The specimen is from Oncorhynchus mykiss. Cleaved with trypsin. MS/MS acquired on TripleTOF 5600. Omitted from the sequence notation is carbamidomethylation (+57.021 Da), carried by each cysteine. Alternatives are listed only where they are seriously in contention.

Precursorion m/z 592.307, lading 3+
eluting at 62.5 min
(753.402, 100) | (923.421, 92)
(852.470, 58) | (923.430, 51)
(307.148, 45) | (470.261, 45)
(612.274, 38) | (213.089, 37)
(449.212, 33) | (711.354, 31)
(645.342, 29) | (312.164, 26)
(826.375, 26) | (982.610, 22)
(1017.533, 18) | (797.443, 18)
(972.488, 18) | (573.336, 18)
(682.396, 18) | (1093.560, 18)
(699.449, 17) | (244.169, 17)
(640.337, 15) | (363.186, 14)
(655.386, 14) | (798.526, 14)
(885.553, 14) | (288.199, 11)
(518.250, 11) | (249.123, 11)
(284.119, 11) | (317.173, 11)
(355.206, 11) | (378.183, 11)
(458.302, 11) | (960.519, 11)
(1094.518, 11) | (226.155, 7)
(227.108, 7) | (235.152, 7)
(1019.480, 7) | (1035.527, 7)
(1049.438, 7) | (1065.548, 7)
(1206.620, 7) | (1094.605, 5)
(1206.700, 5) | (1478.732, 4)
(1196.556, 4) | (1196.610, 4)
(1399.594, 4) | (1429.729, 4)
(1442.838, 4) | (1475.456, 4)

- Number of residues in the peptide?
  The peptide is 17 residues long.

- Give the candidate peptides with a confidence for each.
  GFGHIGIAVPDVYAACK, 90%

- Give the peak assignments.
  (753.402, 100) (b8) | (923.421, 92) (none)
(852.470, 58) (b9) | (923.430, 51) (y8)
(307.148, 45) (y2) | (470.261, 45) (none)
(612.274, 38) (y5) | (213.089, 37) (none)
(449.212, 33) (y4) | (711.354, 31) (y6)
(645.342, 29) (none) | (312.164, 26) (none)
(826.375, 26) (y7) | (982.610, 22) (none)
(1017.533, 18) (none) | (797.443, 18) (none)
(972.488, 18) (none) | (573.336, 18) (none)
(682.396, 18) (none) | (1093.560, 18) (none)
(699.449, 17) (none) | (244.169, 17) (none)
(640.337, 15) (none) | (363.186, 14) (none)
(655.386, 14) (none) | (798.526, 14) (none)
(885.553, 14) (none) | (288.199, 11) (none)
(518.250, 11) (none) | (249.123, 11) (none)
(284.119, 11) (none) | (317.173, 11) (none)
(355.206, 11) (none) | (378.183, 11) (y3)
(458.302, 11) (none) | (960.519, 11) (none)
(1094.518, 11) (none) | (226.155, 7) (none)
(227.108, 7) (none) | (235.152, 7) (none)
(1019.480, 7) (none) | (1035.527, 7) (none)
(1049.438, 7) (none) | (1065.548, 7) (none)
(1206.620, 7) (y11) | (1094.605, 5) (none)
(1206.700, 5) (none) | (1478.732, 4) (none)
(1196.556, 4) (none) | (1196.610, 4) (none)
(1399.594, 4) (none) | (1429.729, 4) (none)
(1442.838, 4) (none) | (1475.456, 4) (none)